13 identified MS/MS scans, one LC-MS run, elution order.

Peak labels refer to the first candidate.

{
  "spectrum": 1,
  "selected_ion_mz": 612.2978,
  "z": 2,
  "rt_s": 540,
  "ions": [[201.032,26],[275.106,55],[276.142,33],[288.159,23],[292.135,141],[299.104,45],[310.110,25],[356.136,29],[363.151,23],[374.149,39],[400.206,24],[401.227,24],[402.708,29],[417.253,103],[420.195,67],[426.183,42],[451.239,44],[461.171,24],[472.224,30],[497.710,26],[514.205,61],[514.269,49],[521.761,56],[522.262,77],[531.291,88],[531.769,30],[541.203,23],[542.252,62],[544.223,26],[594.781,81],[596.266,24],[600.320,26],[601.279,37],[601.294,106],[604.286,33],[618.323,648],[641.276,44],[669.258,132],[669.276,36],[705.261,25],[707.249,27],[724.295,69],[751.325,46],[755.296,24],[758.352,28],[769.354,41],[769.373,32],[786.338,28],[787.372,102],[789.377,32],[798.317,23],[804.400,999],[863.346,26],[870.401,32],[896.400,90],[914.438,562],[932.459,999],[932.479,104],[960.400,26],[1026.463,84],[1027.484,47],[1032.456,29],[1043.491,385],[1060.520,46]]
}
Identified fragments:
y4	417.253
y5 +N	531.291
y6 +S	618.323
y7 +W	804.400
y7(2+)	402.708
y8 +Q	932.459
y9 +Q	1060.520
b2 +YQ	292.135
b3 +Q	420.195
y5-NH3	514.269
y6-H2O	600.320
y6-NH3	601.294
y7-NH3	787.372
y8-H2O	914.438
y9-NH3	1043.491
y9-H2O(2+)	521.761
b2-NH3	275.106
b8-H2O	960.400
Best candidate: YQQWSNNGVK (near certain, 99%)
Mods: none
Intensity explained: 70%
Cleavages seen: 6 of 9

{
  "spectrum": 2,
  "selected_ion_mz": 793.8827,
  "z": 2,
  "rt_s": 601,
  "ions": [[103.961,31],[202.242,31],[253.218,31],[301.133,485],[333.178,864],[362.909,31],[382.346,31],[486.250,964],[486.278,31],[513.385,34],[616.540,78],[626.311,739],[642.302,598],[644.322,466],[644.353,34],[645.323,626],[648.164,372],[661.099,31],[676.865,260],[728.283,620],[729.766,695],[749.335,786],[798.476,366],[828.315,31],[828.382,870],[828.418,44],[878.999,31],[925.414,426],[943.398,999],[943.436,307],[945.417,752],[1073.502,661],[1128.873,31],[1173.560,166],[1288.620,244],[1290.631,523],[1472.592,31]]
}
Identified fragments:
y3 +DAK	333.178
y6 +PDV	644.322
y10	1073.502
b2 +HY	301.133
b5 +NVQ	642.302
b8 +VSD	943.436
y6-H2O	626.311
y8-H2O	828.382
b8-H2O	925.414
Best candidate: HYNVQVSDPDVDAK (very likely, 90%)
Mods: none
Intensity explained: 41%
Cleavages seen: 5 of 13

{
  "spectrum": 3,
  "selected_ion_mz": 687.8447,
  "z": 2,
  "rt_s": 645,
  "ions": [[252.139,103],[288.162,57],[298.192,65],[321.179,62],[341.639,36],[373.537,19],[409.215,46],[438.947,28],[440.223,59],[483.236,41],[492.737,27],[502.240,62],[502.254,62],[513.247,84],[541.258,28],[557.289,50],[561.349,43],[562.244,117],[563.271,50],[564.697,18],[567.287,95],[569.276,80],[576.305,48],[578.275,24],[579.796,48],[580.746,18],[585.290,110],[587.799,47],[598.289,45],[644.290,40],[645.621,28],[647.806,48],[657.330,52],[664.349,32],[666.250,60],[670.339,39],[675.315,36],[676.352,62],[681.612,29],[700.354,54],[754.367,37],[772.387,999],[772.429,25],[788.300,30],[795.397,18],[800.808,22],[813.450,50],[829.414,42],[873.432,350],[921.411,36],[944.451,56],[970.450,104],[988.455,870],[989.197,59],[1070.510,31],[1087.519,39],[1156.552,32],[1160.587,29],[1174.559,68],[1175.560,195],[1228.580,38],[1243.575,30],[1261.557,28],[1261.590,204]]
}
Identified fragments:
y6	562.244
y8 +PI	772.387
y9 +T	873.432
y10 +D	988.455
y11 +V	1087.519
y12 +S	1174.559
y13 +S	1261.590
b5	502.254
b7 +TP	700.354
b8 +I	813.450
b13	1228.580
y7-H2O	657.330
y8-H2O	754.367
y10-H2O	970.450
y11-NH3	1070.510
y12-H2O	1156.552
y13-H2O	1243.575
b6-H2O	585.290
Best candidate: ISSVDTPIGGDGEK (near certain, 99%)
Mods: none
Intensity explained: 60%
Cleavages seen: 9 of 13

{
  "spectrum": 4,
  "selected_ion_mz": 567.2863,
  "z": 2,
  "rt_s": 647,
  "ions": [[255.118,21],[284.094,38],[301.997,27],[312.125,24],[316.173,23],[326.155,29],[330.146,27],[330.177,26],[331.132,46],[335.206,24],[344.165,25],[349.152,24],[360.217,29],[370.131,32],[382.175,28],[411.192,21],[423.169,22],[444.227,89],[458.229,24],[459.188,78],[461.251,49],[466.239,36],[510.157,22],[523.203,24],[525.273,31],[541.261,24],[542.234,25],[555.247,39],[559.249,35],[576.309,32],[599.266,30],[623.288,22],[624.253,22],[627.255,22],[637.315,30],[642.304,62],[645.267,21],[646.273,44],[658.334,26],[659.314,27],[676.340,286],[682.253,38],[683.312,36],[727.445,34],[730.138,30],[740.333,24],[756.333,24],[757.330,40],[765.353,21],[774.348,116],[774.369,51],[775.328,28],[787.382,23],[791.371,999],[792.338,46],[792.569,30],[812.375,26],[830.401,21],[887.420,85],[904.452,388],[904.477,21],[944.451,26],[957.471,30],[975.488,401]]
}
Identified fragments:
y3 +QWK	461.251
y5 +TN	676.340
y6 +D	791.371
y7 +I	904.452
y8 +A	975.488
b5	458.229
y3-NH3	444.227
y5-H2O	658.334
y5-NH3	659.314
y6-NH3	774.348
y7-NH3	887.420
y8-H2O	957.471
b6-H2O	541.261
Best candidate: GTAIDTNQWK (near certain, 99%)
Mods: none
Intensity explained: 62%
Cleavages seen: 5 of 9

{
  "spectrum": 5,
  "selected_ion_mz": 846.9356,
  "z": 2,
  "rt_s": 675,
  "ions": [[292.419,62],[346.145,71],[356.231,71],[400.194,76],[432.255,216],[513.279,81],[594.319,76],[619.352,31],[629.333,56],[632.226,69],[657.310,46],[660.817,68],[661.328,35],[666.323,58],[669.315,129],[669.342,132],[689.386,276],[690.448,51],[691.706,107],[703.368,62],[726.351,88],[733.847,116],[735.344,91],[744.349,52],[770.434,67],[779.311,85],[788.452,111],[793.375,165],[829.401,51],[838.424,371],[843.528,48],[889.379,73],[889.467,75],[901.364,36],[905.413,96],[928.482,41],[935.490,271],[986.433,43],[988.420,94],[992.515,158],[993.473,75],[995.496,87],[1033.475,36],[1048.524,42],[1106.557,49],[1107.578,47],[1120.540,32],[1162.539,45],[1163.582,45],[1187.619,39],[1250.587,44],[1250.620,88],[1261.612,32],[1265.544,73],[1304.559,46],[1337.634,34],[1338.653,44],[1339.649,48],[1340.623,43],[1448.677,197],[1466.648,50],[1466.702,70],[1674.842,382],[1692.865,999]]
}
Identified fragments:
y7	689.386
y8 +V	788.452
y9 +M(ox)	935.490
y10 +G	992.515
y11 +N	1106.557
y12 +G	1163.582
y13 +S	1250.620
y14 +S	1337.634
y14(2+)	669.315
y15 +E	1466.702
y15(2+)	733.847
b9	905.413
b12 +VAS	1162.539
b13 +V	1261.612
y8-H2O	770.434
y14-NH3(2+)	660.817
y15-H2O	1448.677
precursor-NH3(2+)	838.424
precursor	1692.865
Best candidate: IIESSGNGM(ox)VASVDVAK (near certain, 99%)
Mods: oxidation on M9
Intensity explained: 49%
Cleavages seen: 11 of 16

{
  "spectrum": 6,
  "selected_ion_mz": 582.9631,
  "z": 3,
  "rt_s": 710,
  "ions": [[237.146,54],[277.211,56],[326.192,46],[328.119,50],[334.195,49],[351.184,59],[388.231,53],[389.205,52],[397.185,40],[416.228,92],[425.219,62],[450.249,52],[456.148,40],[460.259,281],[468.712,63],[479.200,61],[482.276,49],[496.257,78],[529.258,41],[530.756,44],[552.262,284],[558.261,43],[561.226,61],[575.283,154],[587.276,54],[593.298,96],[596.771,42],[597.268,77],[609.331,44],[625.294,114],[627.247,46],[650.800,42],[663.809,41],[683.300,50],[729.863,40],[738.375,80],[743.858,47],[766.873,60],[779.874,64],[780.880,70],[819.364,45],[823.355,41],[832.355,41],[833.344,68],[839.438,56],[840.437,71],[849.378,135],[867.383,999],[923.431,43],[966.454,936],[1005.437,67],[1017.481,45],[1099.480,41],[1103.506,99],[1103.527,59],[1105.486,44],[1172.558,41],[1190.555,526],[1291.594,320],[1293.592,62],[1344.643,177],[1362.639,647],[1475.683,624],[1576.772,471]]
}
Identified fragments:
y4	460.259
y5 +D	575.283
y7 +EY	867.383
y8 +V	966.454
y9 +H	1103.506
y9(2+)	552.262
y10 +S	1190.555
y11 +T	1291.594
y12 +A	1362.639
y13(2+) +I	738.375
y14 +T	1576.772
y5-NH3	558.261
y7-H2O	849.378
y10-H2O	1172.558
y10-NH3(2+)	587.276
y12-H2O	1344.643
y13-NH3(2+)	729.863
y14-H2O(2+)	779.874
b10-H2O(2+)	496.257
internal ATSH	397.185
internal TSHV	425.219
Best candidate: GITIATSHVEYDTPSR (near certain, 99%)
Mods: none
Intensity explained: 65%
Cleavages seen: 10 of 15

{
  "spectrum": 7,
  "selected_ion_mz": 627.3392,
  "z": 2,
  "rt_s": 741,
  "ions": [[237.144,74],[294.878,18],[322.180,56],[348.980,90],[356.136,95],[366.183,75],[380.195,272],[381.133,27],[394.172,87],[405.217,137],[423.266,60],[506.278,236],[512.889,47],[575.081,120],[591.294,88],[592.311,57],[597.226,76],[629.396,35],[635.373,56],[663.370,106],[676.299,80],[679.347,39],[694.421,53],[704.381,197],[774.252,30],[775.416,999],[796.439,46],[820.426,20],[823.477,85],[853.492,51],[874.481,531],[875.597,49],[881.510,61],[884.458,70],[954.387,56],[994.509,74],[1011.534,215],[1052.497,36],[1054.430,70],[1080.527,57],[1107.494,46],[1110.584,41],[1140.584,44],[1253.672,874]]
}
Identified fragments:
y3 +TER	405.217
y4 +W	591.294
y5 +I	704.381
y6 +A	775.416
y7 +V	874.481
y8 +H	1011.534
y8(2+)	506.278
y9 +E	1140.584
b3 +IEH	380.195
b6 +VAI	663.370
y8-NH3	994.509
precursor	1253.672
Best candidate: IEHVAIWTER (near certain, 99%)
Mods: none
Intensity explained: 67%
Cleavages seen: 7 of 9

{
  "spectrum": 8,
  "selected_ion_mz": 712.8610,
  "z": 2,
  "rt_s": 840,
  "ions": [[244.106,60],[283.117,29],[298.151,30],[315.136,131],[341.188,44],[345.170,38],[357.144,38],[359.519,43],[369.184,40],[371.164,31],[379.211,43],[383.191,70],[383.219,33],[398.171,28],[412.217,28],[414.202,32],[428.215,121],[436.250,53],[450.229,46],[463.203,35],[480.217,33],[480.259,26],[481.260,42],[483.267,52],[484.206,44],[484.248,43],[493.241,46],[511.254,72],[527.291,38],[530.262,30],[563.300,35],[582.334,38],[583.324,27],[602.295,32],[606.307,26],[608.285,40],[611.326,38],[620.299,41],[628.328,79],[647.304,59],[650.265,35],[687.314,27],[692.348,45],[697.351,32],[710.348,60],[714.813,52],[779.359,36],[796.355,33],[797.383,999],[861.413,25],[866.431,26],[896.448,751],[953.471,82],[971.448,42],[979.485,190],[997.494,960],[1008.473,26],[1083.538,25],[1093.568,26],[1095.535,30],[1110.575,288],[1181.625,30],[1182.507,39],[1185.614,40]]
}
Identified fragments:
y3 +FGR	379.211
y4 +T	480.259
y6 +ET	710.348
y7 +S	797.383
y8 +V	896.448
y9 +T	997.494
y10 +L	1110.575
y11 +A	1181.625
b4	315.136
b5 +L	428.215
b7 +TV	628.328
y5-H2O	563.300
y6-H2O	692.348
y7-H2O	779.359
y9-H2O	979.485
y10-NH3	1093.568
b6-H2O	511.254
b8-H2O	697.351
Best candidate: GADALTVSETTFGR (near certain, 99%)
Mods: none
Intensity explained: 69%
Cleavages seen: 8 of 13

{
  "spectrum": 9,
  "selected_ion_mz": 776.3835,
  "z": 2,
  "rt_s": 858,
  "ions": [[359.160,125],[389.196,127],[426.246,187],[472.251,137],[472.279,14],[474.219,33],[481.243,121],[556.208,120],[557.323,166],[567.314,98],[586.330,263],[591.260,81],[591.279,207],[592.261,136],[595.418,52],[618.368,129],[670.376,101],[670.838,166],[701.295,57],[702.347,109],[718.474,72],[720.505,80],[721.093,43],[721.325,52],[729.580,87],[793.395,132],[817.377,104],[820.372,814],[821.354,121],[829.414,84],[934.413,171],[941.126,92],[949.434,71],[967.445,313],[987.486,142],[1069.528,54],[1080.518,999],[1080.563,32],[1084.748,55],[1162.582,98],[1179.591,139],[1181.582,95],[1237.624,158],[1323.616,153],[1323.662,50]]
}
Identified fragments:
y5	591.260
y7 +TQ	820.372
y8 +F	967.445
y9 +L	1080.518
y10 +V	1179.591
y12 +SG	1323.662
y8-H2O	949.434
y10-NH3	1162.582
b6-H2O	567.314
Best candidate: LDSGVLFTQEAEDK (very likely, 90%)
Mods: none
Intensity explained: 40%
Cleavages seen: 6 of 13

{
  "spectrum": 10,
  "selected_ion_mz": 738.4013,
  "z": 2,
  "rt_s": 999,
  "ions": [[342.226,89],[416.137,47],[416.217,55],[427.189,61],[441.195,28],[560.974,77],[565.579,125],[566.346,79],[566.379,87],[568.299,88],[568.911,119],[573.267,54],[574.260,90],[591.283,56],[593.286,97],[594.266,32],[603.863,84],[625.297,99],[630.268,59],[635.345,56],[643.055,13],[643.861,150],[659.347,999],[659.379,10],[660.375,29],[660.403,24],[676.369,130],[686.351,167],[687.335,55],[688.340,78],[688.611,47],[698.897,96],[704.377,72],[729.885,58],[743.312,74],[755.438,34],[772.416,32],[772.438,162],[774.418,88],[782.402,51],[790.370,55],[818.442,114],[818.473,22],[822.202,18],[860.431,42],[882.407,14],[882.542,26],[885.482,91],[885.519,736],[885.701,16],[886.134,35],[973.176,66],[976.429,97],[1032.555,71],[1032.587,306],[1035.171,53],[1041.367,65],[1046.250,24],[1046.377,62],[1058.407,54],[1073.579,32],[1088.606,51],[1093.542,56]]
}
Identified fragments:
y6	659.347
y7 +L	772.438
y8 +I	885.519
y9 +F	1032.587
b5	591.283
b4-NH3	427.189
b5-H2O	573.267
b5-NH3	574.260
b6-H2O	686.351
b6-NH3	687.335
precursor-NH3(2+)	729.885
Best candidate: TDNLFILPASQTR (very likely, 90%)
Mods: none
Intensity explained: 46%
Cleavages seen: 4 of 12

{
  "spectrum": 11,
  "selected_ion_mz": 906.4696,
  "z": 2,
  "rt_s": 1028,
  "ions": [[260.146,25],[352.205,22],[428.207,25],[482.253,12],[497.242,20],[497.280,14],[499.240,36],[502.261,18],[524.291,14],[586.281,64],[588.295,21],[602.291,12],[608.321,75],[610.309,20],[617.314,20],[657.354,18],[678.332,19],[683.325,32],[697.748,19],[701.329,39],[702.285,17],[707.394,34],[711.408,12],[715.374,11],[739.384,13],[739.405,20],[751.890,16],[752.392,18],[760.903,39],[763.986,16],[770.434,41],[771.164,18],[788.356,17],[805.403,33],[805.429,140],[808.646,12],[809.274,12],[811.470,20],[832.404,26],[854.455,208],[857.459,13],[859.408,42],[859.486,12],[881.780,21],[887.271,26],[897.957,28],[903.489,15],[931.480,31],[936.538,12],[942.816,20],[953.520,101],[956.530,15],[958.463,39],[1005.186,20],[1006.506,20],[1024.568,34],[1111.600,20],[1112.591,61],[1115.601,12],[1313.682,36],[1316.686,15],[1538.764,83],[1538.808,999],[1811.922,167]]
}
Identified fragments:
y5	608.321
y6 +V	707.394
y7 +F	854.455
y8 +V	953.520
y9 +A	1024.568
y10 +S	1111.600
y12 +TT	1313.682
y12(2+)	657.354
y15 +PGA	1538.808
y16(2+) +A	805.429
b5	428.207
b6 +A	499.240
b8 +TT	701.329
b9 +S	788.356
b10 +A	859.408
b11 +V	958.463
y15-H2O(2+)	760.903
b8-H2O	683.325
precursor-NH3(2+)	897.957
precursor	1811.922
Best candidate: AMAPGATTSAVFVTFANR (near certain, 99%)
Mods: none
Intensity explained: 69%
Cleavages seen: 10 of 17

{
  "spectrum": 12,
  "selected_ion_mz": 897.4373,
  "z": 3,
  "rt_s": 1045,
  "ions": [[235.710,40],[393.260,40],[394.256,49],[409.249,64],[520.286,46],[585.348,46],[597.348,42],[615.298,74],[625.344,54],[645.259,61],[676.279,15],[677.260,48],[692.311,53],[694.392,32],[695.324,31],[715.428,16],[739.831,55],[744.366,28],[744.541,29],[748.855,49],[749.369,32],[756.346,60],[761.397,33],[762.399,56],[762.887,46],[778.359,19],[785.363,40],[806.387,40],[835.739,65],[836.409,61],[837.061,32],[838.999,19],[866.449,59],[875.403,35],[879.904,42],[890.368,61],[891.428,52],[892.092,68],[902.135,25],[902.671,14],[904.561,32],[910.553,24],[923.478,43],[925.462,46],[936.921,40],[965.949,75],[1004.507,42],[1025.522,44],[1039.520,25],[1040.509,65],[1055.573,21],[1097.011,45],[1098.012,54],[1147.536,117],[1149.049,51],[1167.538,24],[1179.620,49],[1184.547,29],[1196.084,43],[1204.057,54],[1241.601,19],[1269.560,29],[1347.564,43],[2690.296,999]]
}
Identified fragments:
y6	761.397
y10	1179.620
y17(2+)	965.949
y19(2+) +VY	1097.011
y20(2+) +T	1147.536
b5	597.348
b7 +YY	923.478
b9 +ED	1167.538
y4-NH3	520.286
y6-NH3	744.366
y16-H2O(2+)	875.403
precursor-H2O(3+)	891.428
precursor	2690.296
Best candidate: WPITVYYEDTDAGGVVYHSNYLK (very likely, 90%)
Mods: none
Intensity explained: 42%
Cleavages seen: 8 of 22

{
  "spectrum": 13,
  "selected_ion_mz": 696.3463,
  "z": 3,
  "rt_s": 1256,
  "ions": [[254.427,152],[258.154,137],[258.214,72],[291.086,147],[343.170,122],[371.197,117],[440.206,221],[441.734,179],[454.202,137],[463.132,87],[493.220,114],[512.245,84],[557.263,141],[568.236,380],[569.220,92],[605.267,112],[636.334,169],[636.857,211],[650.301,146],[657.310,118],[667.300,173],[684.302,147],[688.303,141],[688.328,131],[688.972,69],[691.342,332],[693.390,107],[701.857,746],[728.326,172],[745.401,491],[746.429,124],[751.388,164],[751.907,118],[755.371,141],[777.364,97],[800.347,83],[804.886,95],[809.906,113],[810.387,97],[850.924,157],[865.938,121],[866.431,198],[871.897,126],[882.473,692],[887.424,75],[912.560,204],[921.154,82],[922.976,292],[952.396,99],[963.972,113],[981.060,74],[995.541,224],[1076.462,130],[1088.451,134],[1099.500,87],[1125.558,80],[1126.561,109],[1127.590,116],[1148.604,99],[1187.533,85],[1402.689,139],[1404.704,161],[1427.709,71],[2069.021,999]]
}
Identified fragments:
y6	745.401
y7 +H	882.473
y7(2+)	441.734
y8 +I	995.541
y10(2+) +FE	636.334
y11 +M	1402.689
y11(2+)	701.857
y12(2+) +V	751.388
y14(2+) +ND	865.938
b4-NH3	454.202
b5-H2O	568.236
b5-NH3	569.220
b6-H2O	667.300
b10-H2O	1187.533
b13-NH3(2+)	777.364
Best candidate: QDLNDVMFEIHEVLQEK (very likely, 90%)
Mods: none
Intensity explained: 35%
Cleavages seen: 7 of 16

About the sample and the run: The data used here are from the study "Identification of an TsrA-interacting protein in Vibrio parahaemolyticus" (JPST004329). The study asks how the small protein TsrA represses the type III secretion system 2 regulator VtrB in Vibrio parahaemolyticus. His-tagged TsrA on Ni-NTA beads was incubated with bacterial lysate, and a co-purifying band of about 17 kDa was cut from an SDS-PAGE gel and identified by LC-MS/MS. TsrA-His6 immobilised on Ni-NTA beads and incubated with V. parahaemolyticus lysate; bound proteins separated by SDS-PAGE, Coomassie stained, ~17 kDa band excised for LC-MS/MS protein identification. Experimental condition: organism: Vibrio parahaemolyticus; strain: RIMD2210633. Digestion was done with trypsin.